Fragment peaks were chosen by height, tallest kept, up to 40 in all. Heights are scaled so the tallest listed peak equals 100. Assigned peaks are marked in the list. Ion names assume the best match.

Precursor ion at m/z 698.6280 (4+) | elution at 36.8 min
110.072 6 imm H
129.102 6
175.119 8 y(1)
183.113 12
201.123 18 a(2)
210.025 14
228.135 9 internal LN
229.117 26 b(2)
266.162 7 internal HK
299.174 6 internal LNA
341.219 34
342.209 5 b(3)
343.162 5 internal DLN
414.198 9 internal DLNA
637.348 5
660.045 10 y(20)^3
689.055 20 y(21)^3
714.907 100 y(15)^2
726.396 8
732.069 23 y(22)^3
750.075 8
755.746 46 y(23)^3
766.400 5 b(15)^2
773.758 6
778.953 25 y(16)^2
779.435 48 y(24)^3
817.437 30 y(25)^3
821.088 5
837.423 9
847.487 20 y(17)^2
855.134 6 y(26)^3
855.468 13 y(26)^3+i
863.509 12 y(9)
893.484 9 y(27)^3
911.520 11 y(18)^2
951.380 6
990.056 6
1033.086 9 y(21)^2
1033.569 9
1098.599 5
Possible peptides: {"LDLNAAESGVQHKPASPGRPLAAPPAAR": "high, 99%"}
Chemical formula: C121H199N39O37
Monoisotopic mass: 2790.4889 Da
Bond coverage: 15 of 27
Residues the ladder does not order: G9-V10, P14-A15, S16-R19, P20-A27

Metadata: Enzyme used for proteolysis: trypsin. The measurements used Q Exactive as the mass spectrometer and HCD for fragmentation.